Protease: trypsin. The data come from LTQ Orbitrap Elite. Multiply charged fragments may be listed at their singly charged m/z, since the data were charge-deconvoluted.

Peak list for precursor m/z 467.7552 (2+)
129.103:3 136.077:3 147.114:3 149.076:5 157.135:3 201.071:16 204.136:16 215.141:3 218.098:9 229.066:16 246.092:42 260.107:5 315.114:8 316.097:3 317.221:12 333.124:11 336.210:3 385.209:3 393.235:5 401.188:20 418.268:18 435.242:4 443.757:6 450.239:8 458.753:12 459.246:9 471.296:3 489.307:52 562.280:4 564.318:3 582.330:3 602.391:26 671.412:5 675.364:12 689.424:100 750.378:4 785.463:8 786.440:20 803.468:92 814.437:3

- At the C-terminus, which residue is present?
  K, that is, lysine.

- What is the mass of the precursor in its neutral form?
  Computed: 933.496 Da. Method: (m/z − 1.00728) × 2.

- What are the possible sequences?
  MNSLATLGK
ID confidence: secure, 99%

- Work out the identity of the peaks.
  129.103 (y_1-18), 147.114 (y_1), 204.136 (y_2), 215.141 (int TL), 218.098 (a_2), 229.066 (b_2-17), 246.092 (b_2), 315.114 (b_3-18), 316.097 (b_3-17), 317.221 (y_3), 333.124 (b_3), 336.210 (y_7-18^2), 393.235 (y_8-18^2), 418.268 (y_4), 458.753 (precursor-18^2), 459.246 (precursor-17^2), 471.296 (y_5-18), 489.307 (y_5), 602.391 (y_6), 671.412 (y_7-18), 689.424 (y_7), 785.463 (y_8-18), 786.440 (y_8-17), 803.468 (y_8)